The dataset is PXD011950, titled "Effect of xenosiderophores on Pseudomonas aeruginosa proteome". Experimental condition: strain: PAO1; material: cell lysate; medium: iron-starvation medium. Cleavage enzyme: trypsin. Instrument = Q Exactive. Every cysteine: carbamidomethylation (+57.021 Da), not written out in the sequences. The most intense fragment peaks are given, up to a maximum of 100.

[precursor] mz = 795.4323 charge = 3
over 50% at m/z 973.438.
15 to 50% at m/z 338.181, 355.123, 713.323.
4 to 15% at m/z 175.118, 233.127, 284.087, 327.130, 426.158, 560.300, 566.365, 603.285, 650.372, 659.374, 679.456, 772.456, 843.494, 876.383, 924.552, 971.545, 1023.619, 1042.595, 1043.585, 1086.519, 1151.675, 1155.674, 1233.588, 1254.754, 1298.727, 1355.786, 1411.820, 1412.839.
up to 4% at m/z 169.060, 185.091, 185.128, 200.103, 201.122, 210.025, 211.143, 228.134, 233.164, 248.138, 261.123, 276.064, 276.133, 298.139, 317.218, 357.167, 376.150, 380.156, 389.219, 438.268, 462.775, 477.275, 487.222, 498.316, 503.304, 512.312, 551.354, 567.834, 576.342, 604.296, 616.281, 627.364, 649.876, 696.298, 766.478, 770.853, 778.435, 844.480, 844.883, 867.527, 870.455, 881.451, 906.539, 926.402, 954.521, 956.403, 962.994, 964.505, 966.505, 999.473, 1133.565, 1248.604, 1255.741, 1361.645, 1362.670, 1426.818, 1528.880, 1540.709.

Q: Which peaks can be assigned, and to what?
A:
973.438 → y7
338.181 → y2
713.323 → y5
924.552 → b10
1151.675 → b12
1023.619 → b11
233.127 → internal PY-CO
1233.588 → y9
1086.519 → y8
1298.727 → b13
679.456 → b7
175.118 → y1
876.383 → y6
650.372 → b13++ isotope
1411.820 → b14
566.365 → b6
261.123 → internal PY
576.342 → b12++
649.876 → b13++
512.312 → b11++
487.222 → y7++
766.478 → b8
696.298 → y5-NH3
228.134 → internal VQ
906.539 → b10-H2O
1361.645 → y10
357.167 → y5++
867.527 → b9
276.133 → internal QF
201.122 → internal LS
438.268 → internal PLGAV
211.143 → internal PL
567.834 → b12-NH3++
551.354 → internal PLGAVL
956.403 → y7-NH3
389.219 → internal QFL
376.150 → internal PYD
462.775 → b10++
503.304 → b11-H2O++
248.138 → internal QF-CO

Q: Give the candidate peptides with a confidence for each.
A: KPLGAVLSTGVQFLPYPYDYR (confidence 0.90)